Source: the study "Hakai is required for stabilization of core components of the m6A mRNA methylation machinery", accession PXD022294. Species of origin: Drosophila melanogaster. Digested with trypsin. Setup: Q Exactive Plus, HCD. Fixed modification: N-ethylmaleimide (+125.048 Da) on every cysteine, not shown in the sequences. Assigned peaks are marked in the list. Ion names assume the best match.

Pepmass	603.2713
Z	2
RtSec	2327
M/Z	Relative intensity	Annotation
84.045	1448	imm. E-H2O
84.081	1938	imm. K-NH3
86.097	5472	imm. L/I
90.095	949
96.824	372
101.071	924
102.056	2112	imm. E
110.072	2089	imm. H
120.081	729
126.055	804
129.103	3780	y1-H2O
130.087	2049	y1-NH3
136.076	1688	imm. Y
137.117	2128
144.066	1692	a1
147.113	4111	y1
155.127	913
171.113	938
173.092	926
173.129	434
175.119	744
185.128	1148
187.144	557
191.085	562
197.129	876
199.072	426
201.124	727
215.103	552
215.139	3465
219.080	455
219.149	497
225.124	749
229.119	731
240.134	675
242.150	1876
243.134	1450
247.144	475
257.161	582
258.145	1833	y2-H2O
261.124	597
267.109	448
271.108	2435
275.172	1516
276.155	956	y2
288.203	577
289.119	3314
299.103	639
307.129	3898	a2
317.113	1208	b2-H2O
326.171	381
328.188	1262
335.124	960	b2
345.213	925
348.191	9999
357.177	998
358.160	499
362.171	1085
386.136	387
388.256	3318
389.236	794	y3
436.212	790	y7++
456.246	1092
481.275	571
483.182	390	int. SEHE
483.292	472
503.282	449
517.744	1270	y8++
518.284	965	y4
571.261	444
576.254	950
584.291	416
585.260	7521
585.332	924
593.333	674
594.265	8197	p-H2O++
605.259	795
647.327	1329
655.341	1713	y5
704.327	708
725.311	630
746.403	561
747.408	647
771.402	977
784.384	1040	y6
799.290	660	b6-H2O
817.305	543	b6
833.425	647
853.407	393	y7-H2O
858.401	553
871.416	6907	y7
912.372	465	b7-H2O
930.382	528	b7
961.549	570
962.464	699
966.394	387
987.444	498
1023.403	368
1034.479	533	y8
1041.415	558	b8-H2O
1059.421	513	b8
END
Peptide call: [+42.0106]-EYSEHELEK
Match confidence: 55%
Precursor neutral mass: 1204.528 Da